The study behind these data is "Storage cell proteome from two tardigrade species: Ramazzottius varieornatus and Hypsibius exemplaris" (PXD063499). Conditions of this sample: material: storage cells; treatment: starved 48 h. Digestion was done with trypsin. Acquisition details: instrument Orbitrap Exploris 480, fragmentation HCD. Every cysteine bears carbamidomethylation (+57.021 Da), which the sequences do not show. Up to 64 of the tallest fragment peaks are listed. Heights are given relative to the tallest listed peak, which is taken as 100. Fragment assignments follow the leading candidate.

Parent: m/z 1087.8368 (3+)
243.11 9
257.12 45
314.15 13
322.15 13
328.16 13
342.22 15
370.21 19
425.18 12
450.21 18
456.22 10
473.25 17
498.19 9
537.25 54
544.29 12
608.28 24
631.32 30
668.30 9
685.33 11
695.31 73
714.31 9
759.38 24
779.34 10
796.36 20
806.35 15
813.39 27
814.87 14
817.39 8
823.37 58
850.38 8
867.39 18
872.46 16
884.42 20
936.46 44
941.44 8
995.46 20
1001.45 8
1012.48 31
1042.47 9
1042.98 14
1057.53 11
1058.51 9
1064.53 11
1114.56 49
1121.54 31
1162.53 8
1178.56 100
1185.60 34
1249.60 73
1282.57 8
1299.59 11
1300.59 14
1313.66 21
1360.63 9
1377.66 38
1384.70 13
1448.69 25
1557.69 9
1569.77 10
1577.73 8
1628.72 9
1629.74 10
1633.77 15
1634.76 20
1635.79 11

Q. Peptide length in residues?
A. Its length is 34 residues.

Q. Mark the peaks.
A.
m/z 243.11: internal-NQ
m/z 257.12: b(3)
m/z 314.15: internal-NQA
m/z 322.15: y(2)
m/z 328.16: internal-QAQ
m/z 342.22: a(4)
m/z 370.21: b(4)
m/z 450.21: y(3)
m/z 537.25: y(4)
m/z 544.29: y(5)-CH4SO
m/z 608.28: y(5)
m/z 631.32: y(6)-CH4SO
m/z 668.30: b(7)-NH3
m/z 685.33: b(7)
m/z 695.31: y(6)
m/z 759.38: y(7)-CH4SO
m/z 796.36: b(8)-NH3
m/z 806.35: y(7)-NH3
m/z 813.39: b(8)
m/z 817.39: y(17)^2+
m/z 823.37: y(7)
m/z 867.39: b(9)-NH3
m/z 872.46: y(8)-CH4SO
m/z 884.42: b(9)
m/z 936.46: y(8)
m/z 995.46: b(10)-NH3
m/z 1012.48: b(10)
m/z 1114.56: y(11)-CH4SO
m/z 1121.54: y(10)
m/z 1178.56: y(11)
m/z 1185.60: y(12)-CH4SO
m/z 1249.60: y(12)
m/z 1282.57: b(13)-NH3
m/z 1299.59: b(13)
m/z 1300.59: b(13) M+1
m/z 1313.66: y(13)-CH4SO
m/z 1360.63: y(13)-NH3
m/z 1377.66: y(13)
m/z 1384.70: y(14)-CH4SO
m/z 1448.69: y(14)
m/z 1557.69: b(16)
m/z 1569.77: y(17)-CH4SO
m/z 1628.72: b(17)
m/z 1633.77: y(17)

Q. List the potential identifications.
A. AQGISNNQAQGTEGSNAGGAAQAGGQLQSASQM[Oxidation]R 0.99